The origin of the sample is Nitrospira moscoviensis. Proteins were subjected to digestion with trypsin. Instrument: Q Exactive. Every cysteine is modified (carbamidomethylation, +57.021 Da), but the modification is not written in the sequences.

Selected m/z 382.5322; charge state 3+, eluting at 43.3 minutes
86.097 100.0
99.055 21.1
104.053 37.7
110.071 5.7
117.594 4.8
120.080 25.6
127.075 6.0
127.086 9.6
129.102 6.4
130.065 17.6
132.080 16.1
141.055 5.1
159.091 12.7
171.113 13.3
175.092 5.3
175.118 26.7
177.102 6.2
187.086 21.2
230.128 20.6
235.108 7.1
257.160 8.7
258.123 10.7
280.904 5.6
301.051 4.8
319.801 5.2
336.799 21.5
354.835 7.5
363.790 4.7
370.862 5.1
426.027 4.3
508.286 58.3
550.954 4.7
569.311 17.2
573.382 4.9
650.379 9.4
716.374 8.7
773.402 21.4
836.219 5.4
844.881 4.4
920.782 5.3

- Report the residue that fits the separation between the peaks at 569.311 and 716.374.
  The gap is 147.063, which matches phenylalanine (F), residue mass 147.068.

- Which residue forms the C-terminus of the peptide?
  R, arginine.

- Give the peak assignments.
  y1 +R 175.118, y5 569.311, y6 +F 716.374, y7 +G 773.402, b2 +LG 171.113, immonium L/I 86.097, immonium M 104.053, immonium H 110.071, immonium F 120.080

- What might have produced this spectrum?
  LGAMGFGSLHR, probability 99%

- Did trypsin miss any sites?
  Zero missed sites.